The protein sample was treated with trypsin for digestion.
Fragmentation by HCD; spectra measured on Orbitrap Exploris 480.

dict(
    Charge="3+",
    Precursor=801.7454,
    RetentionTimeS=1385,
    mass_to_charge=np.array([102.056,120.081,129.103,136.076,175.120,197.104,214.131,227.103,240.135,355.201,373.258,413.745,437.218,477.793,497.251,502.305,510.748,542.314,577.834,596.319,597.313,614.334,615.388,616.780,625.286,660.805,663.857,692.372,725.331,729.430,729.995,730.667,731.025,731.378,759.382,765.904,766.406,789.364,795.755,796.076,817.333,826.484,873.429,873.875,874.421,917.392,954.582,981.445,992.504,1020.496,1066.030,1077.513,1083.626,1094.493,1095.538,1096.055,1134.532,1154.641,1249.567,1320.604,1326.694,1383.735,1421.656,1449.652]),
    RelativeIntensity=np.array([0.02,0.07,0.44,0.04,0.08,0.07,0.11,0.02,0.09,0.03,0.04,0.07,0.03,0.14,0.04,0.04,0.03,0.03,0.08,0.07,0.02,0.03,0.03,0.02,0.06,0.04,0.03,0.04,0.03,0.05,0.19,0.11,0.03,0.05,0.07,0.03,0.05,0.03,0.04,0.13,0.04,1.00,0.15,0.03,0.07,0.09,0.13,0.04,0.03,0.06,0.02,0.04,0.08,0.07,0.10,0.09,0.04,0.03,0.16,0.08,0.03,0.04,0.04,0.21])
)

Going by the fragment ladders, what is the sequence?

In neutral form, the 3+ precursor at m/z 801.7454 has a mass of 2402.214 Da.

y series from the C-terminal end, starting value H2O + H+ (19.018):
y1 175.120: +156.102 = R
y3 373.258: +198.138 = a mass that would fit V + V
y4 502.305: +129.047 = E
y5 615.388: +113.083 = L/I
y6 729.430: +114.042 = N
y7 826.484: +97.054 = P
y8 954.582: +128.098 = K
y9 1083.626: +129.044 = E
y ion 1326.694: +243.068 = a gap that may be D + Q, or E + N (this step gives no order)
From the last y ion to the intact peptide (MH+): 1076.53 = unidentified residues

The b ladder begins at 1.007 (a proton) and is read from the N-terminus:
b2 214.131: +213.124 = a gap that may be G + R, or N + V (this step gives no order)
b ion 497.251: +283.120 = a gap that may be P + W (this step gives no order)
b ion 596.319: +99.068 = V
b ion 759.382: +163.063 = Y
b ion 873.429: +114.047 = N
b ion 1020.496: +147.067 = F
b ion 1077.513: +57.017 = G
b ion 1134.532: +57.019 = G
b ion 1249.567: +115.035 = D
b ion 1320.604: +71.037 = A
b ion 1449.652: +129.048 = E

Sequence with mass gaps: <gap 213.124><gap 283.120>VYNFGGDAEKPNLE<gap 198.138>R. L = Leu or Ile.

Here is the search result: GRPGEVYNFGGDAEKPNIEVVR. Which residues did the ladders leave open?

The gap of 213.124 is GR, calculated 213.123.
The gap of 283.120 is PGE, calculated 283.117.
The gap of 198.138 is VV, calculated 198.137.
Whole peptide: calculated 2402.198 Da, measured 2402.214.

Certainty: near certain
Peak assignments: y7 (826.484); b14 (1449.652); b12 (1249.567); b8 (873.429); y8^2+ (477.793); parent-NH3^3+ (796.076); y8 (954.582); b2 (214.131); y20^2+ (1095.538); y9 (1083.626); y10^2+ (577.834); y1 (175.120); b13 (1320.604); Imm-F (120.081); b2-NH3 (197.104); b6 (596.319); y7^2+ (413.745); b7 (759.382); b9 (1020.496); b12^2+ (625.286); y14^2+ isotope (766.406); y6 (729.430); b5 (497.251); y13 (1383.735); b13^2+ (660.805); y13^2+ (692.372); Imm-Y (136.076); a14 (1421.656); b10 (1077.513); y4 (502.305); y3 (373.258); b11 (1134.532); b8^2+ (437.218); y14^2+ (765.904); y5 (615.388); b14^2+ (725.331); b9^2+ (510.748); y9^2+ (542.314); a9 (992.504); internal-EKP (355.201); y12 (1326.694); y12^2+ (663.857); Imm-E (102.056); b12-NH3^2+ (616.780)